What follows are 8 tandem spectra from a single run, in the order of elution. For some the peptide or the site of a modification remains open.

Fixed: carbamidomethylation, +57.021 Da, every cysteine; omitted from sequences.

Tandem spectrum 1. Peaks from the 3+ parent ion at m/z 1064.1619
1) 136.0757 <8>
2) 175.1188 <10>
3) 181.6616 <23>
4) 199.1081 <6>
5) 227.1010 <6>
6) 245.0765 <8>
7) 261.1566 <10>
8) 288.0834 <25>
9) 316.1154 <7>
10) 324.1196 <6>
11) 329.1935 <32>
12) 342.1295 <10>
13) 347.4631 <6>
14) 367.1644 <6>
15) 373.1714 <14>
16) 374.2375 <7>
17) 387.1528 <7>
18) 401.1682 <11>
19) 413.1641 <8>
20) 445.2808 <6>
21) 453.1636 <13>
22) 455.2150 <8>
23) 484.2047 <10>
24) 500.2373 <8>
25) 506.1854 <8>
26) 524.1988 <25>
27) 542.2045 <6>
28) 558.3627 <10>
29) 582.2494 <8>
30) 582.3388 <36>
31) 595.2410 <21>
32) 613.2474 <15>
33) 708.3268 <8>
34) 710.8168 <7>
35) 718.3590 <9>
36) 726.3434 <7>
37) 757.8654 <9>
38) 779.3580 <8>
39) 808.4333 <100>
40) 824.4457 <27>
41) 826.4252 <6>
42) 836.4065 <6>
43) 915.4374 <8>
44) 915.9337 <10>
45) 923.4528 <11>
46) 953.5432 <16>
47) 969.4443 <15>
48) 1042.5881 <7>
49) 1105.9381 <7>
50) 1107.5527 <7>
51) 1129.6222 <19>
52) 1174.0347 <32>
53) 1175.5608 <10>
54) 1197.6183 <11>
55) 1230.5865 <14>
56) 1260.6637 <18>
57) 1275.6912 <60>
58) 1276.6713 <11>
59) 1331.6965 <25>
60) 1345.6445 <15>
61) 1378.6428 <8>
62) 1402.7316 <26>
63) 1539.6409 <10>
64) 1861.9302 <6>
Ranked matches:
- GDDLVTEIPADRWDIDEYYDPEPGVPGR selected as M+1, 90%
Modified residues: none | Elemental formula: C141H205N35O50 | Calculated mass: 3188.4575 Da | Protein match: Mycocerosic acid synthase-like polyketide synthase (pks5, O53901) | Position in protein: 43-70 | Precursor neutral mass: 3189.464 Da (M+1 peak)
Peak assignments: 175.1188 -> y1 | 329.1935 -> y3 | 582.3388 -> y6 | 808.4333 -> y8 | 923.4528 -> y9 | 1378.6428 -> y12 | 1174.0347 -> y20++ | 1230.5865 -> y21++ | 1345.6445 -> y23++ | 288.0834 -> b3 | 401.1682 -> b4 | 500.2373 -> b5 | 726.3434 -> b13-NH3++ | 373.1714 -> a4 | 324.1196 -> internal DPE-H2O | 342.1295 -> internal DPE | 136.0757 -> imm. Y

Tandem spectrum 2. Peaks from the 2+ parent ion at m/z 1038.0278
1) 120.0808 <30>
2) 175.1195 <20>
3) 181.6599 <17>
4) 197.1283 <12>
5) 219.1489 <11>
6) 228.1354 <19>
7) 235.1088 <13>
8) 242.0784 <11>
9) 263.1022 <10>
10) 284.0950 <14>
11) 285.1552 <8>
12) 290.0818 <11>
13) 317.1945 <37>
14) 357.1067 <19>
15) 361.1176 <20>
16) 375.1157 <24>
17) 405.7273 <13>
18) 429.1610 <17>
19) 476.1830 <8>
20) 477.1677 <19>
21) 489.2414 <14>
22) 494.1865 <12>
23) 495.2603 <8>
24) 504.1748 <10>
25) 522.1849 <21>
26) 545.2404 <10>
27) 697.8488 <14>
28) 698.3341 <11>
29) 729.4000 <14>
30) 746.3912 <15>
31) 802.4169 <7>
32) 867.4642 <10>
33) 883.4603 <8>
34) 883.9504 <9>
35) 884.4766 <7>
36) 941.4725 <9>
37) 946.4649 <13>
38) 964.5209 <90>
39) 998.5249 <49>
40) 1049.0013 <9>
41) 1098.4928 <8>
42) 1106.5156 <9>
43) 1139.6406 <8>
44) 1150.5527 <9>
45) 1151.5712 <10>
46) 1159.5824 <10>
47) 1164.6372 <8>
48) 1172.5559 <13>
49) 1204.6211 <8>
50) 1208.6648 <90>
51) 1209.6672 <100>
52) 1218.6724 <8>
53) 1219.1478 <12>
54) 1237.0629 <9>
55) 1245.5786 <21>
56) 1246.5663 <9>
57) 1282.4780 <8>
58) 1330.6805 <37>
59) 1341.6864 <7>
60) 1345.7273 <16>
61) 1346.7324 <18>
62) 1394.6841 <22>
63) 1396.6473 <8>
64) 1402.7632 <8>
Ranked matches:
- LNIGNPAPFGFEAPDVIM[Oxidation]R selected as M+1, 75%
Precursor neutral mass: 2074.041 Da (M+1 peak)
Peak assignments: 175.1195 -> y1 | 746.3912 -> y6 | 946.4649 -> y8 | 1150.5527 -> y10 | 1394.6841 -> y12 | 697.8488 -> y12++ | 228.1354 -> b2 | 1330.6805 -> y12-CH4SO | 495.2603 -> b5-NH3 | 120.0808 -> imm. F

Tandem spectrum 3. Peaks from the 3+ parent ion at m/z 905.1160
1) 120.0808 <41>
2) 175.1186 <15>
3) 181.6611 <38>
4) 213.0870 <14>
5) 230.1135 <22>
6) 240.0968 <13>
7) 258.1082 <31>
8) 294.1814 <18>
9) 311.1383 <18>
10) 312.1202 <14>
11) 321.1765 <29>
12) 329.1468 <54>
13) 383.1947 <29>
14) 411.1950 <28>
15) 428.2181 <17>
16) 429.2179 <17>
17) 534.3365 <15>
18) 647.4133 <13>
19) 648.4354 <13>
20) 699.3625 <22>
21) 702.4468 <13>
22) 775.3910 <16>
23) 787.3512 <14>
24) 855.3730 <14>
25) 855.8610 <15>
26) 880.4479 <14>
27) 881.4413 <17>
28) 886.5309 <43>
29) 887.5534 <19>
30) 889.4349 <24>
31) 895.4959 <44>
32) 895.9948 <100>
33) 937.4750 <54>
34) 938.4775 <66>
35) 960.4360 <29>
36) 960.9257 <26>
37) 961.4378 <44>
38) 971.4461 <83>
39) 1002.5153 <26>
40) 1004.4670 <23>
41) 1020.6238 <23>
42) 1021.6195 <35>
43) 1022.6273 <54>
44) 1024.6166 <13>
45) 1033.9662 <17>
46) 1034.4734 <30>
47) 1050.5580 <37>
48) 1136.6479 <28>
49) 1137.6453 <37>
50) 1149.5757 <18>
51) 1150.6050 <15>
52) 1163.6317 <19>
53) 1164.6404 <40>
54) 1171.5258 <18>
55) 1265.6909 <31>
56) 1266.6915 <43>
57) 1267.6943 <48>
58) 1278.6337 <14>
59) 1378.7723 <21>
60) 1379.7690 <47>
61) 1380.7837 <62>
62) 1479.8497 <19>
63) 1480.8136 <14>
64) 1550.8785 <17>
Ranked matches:
- FAADTNDLGVPITLLEAPSPEPDSSR selected as M+1, 60%
Precursor neutral mass: 2712.326 Da (M+1 peak)
Peak assignments: 175.1186 -> y1 | 787.3512 -> y7 | 971.4461 -> y9 | 1171.5258 -> y11 | 1004.4670 -> b10 | 120.0808 -> imm. F

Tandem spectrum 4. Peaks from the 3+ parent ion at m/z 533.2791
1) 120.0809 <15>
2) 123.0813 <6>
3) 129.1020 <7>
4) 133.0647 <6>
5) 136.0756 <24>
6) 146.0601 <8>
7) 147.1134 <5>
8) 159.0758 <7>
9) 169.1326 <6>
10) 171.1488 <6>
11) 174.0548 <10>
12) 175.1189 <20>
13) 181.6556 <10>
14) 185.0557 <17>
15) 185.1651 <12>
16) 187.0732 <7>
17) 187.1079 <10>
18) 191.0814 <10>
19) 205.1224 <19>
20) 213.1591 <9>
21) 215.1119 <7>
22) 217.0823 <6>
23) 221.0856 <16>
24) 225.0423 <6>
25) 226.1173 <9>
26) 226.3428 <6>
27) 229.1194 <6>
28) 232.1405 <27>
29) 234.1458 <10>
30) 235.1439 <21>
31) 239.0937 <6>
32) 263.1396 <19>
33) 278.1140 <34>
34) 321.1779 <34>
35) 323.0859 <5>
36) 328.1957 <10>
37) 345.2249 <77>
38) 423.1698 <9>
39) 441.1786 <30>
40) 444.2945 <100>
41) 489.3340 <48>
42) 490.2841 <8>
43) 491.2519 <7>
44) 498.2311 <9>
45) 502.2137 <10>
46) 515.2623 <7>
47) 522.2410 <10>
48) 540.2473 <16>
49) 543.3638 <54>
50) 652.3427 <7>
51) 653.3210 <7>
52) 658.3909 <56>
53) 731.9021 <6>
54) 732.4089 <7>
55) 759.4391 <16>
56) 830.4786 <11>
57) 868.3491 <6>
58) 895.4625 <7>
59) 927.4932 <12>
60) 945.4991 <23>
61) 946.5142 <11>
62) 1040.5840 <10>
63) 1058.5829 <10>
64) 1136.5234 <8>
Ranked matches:
- SW[Trp->Kynurenin]YVIDATDVVLGR, 90%
Modified residues: oxidation to kynurenine on W2 | Elemental formula: C72H112N18O23 | Calculated mass: 1596.8148 Da | Protein match: Large ribosomal subunit protein uL13 (rplM, P9WHE1) | Position in protein: 14-27 | Precursor neutral mass: 1596.815 Da
Peak assignments: 175.1189 -> y1 | 232.1405 -> y2 | 345.2249 -> y3 | 444.2945 -> y4 | 543.3638 -> y5 | 658.3909 -> y6 | 759.4391 -> y7 | 830.4786 -> y8 | 945.4991 -> y9 | 1058.5829 -> y10 | 278.1140 -> b2 | 441.1786 -> b3 | 540.2473 -> b4 | 215.1119 -> y2-NH3 | 328.1957 -> y3-NH3 | 927.4932 -> y9-H2O | 1040.5840 -> y10-H2O | 652.3427 -> y12-NH3++ | 423.1698 -> b3-H2O | 522.2410 -> b4-H2O | 1136.5234 -> b10-H2O | 159.0758 -> internal DA-CO | 185.1651 -> internal VI-CO | 187.0732 -> internal DA | 213.1591 -> internal VI | 217.0823 -> internal TD | 229.1194 -> internal ID | 235.1439 -> internal YV-CO | 263.1396 -> internal YV | 491.2519 -> internal YVID | 136.0756 -> imm. Y

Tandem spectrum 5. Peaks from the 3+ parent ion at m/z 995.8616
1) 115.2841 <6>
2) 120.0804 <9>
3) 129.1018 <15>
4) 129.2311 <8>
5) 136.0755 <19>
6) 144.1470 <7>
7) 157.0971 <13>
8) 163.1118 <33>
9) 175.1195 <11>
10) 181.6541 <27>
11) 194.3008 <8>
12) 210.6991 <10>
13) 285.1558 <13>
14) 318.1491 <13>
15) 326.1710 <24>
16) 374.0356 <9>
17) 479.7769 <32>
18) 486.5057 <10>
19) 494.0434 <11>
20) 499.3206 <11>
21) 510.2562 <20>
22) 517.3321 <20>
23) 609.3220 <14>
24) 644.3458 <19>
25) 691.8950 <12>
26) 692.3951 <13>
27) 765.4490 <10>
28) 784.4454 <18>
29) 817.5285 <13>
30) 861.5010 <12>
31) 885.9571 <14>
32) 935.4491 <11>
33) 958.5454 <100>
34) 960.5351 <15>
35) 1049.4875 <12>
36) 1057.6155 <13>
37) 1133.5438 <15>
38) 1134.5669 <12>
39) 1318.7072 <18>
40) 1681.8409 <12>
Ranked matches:
- GVQPM[Oxidation]LDAVVDYLPSPLDVPPAIGHAPAK selected as M+2, 60%
Precursor neutral mass: 2984.563 Da (M+2 peak)
Peak assignments: 861.5010 -> y9 | 958.5454 -> y10 | 479.7769 -> y10++ | 1057.6155 -> y11 | 691.8950 -> y14++ | 157.0971 -> b2 | 285.1558 -> b3 | 129.1018 -> a2 | 326.1710 -> internal PLD | 510.2562 -> internal PSPLD | 609.3220 -> internal PSPLDV | 136.0755 -> imm. Y | 692.3951 -> y14++ 13C

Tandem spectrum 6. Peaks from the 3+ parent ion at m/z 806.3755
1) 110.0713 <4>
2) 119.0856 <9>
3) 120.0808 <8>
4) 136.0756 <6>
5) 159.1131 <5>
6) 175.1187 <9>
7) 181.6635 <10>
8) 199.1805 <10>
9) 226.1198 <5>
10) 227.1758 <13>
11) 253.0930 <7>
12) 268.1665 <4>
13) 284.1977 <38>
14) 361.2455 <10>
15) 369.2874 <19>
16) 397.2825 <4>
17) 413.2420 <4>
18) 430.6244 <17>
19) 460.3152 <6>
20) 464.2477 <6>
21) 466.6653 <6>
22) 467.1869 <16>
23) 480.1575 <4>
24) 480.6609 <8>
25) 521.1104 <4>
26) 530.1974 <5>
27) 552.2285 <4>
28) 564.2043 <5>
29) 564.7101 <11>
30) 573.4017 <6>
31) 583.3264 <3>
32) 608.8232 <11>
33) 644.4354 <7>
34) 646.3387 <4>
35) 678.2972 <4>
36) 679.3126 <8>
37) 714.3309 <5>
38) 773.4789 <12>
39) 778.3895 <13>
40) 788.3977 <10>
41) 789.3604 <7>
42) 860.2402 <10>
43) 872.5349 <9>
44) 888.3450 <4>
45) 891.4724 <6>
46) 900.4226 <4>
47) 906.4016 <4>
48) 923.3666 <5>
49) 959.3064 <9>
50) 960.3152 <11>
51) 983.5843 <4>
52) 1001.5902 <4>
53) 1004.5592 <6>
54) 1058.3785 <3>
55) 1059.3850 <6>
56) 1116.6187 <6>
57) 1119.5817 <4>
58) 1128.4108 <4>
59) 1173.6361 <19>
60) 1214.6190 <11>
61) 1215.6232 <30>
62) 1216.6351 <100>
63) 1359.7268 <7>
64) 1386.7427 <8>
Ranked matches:
- HDVDPNEVVSVGDEVEALVLTK and an iron(III) ion in place of three protons (+52.911 Da), position not fixed by the fragments, 90%
Protein match: Small ribosomal subunit protein bS1 (rpsA, P9WH43) | Position in protein: 72-93 | Precursor neutral mass: 2416.105 Da
Peak assignments: 361.2455 -> y3 | 460.3152 -> y4 | 573.4017 -> y5 | 644.4354 -> y6 | 773.4789 -> y7 | 1001.5902 -> y9 | 1116.6187 -> y10 | 1173.6361 -> y11 | 1359.7268 -> y13 | 253.0930 -> b2 | 467.1869 -> b4 | 860.2402 -> b7 | 430.6244 -> b7++ | 959.3064 -> b8 | 480.1575 -> b8++ | 1058.3785 -> b9 | 983.5843 -> y9-H2O | 564.2043 -> b10-H2O++ | 284.1977 -> internal ALV | 397.2825 -> internal ALVL | 413.2420 -> internal VEAL | 110.0713 -> imm. H | 960.3152 -> b8 13C

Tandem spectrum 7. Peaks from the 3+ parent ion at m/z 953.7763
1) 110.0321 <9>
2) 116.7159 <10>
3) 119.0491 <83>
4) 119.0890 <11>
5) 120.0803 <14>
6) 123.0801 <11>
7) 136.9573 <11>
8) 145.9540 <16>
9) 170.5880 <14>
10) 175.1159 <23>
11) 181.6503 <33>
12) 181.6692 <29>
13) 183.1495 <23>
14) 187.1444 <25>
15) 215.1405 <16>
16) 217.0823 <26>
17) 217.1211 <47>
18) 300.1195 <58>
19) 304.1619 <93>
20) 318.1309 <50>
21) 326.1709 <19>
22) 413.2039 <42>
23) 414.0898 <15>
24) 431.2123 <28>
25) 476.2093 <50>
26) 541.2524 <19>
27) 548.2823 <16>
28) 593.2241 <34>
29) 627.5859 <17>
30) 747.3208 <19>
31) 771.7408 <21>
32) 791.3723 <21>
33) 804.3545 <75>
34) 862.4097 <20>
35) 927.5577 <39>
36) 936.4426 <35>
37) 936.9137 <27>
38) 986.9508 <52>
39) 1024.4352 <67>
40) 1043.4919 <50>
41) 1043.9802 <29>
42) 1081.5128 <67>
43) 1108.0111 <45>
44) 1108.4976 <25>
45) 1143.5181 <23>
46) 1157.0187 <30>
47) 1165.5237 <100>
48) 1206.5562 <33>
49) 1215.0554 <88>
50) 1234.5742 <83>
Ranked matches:
- TDTLVDELTADITNTPLGYGGVDGDER with a sodium ion in place of a proton (+21.982 Da) (unlocalised), 90%
Protein match: Quinolinate synthase (nadA, P9WJK1) | Position in protein: 7-33 | Precursor neutral mass: 2858.307 Da
Peak assignments: 175.1159 -> y1 | 304.1619 -> y2 | 476.2093 -> y4 | 747.3208 -> y7 | 804.3545 -> y8 | 1024.4352 -> y10 | 1234.5742 -> y12 | 986.9508 -> y19++ | 1043.4919 -> y20++ | 1108.0111 -> y21++ | 1165.5237 -> y22++ | 1215.0554 -> y23++ | 217.0823 -> b2 | 318.1309 -> b3 | 431.2123 -> b4 | 1157.0187 -> y22-NH3++ | 1206.5562 -> y23-NH3++ | 300.1195 -> b3-H2O | 413.2039 -> b4-H2O | 187.1444 -> internal TL-CO | 215.1405 -> internal TL

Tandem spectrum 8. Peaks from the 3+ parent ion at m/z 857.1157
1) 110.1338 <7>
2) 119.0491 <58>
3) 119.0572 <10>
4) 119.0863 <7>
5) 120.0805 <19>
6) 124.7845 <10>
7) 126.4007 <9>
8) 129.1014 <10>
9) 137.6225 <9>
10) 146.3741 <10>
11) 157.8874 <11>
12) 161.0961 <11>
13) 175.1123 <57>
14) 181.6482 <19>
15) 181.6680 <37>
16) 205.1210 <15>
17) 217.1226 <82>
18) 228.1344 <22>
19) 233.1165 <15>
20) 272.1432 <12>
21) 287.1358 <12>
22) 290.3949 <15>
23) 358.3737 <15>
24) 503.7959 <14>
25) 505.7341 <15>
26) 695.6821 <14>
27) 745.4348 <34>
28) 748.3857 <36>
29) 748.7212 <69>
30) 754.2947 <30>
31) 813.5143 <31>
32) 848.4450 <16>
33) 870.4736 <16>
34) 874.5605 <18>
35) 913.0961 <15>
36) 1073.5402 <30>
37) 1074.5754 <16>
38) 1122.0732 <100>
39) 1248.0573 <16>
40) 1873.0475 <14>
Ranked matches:
- AGVVPPAEEDDPAEW[Trp->Kynurenin]KVFLNLLR, 35%
Precursor neutral mass: 2568.325 Da
Peak assignments: 874.5605 -> y7 | 745.4348 -> y12++ | 1073.5402 -> y18++ | 1122.0732 -> y19++ | 228.1344 -> b3 | 120.0805 -> imm. F

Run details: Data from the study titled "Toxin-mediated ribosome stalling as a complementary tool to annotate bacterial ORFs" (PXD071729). Organism of origin: Mycobacterium tuberculosis H37Rv. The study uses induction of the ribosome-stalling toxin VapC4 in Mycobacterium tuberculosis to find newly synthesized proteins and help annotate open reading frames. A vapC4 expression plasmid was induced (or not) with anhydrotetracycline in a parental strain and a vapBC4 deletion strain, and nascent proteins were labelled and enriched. Proteolysis was carried out with trypsin. The measurements were made on Orbitrap Eclipse.